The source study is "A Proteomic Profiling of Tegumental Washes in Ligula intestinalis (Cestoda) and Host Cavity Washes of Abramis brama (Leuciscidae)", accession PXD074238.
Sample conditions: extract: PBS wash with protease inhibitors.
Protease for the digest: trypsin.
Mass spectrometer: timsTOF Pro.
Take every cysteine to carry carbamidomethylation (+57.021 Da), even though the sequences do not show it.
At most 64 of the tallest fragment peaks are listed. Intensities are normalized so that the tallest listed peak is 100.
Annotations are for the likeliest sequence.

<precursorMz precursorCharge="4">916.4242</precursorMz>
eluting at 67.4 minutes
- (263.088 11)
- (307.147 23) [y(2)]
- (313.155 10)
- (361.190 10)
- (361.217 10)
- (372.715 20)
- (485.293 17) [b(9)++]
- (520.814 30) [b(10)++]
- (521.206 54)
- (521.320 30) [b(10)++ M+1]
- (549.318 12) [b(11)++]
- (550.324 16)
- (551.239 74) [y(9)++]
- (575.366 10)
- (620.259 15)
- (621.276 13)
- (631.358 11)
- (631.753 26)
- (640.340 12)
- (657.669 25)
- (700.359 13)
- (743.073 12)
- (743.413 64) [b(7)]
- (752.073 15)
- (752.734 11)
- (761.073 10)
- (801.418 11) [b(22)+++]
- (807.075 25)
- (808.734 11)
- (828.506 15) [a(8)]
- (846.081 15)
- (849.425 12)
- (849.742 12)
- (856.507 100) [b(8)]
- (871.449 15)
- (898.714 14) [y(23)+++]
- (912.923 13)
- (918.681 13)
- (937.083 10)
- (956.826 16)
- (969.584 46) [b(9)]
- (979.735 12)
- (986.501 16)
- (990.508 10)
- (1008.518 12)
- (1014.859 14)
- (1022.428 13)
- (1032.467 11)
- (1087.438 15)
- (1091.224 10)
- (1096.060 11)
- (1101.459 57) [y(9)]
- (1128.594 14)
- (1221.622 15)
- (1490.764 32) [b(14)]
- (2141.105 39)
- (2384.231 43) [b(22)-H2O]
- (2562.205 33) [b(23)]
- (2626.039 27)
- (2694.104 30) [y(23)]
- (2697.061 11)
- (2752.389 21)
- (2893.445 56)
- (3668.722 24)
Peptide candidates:
1. RPYGVGLLIAGYDDMGPHIFQTCPSANYFDCK - 0.90
PTMs: only the fixed ones; Molecular formula: C164H240N42O48S3; Error: -3.1 ppm; Intensity explained: 45%; Backbone bonds with an ion: 9 of 31; Residues the ladder does not order: R1-L7, Y12-D14, M15-T22, P24-D30, C31-K32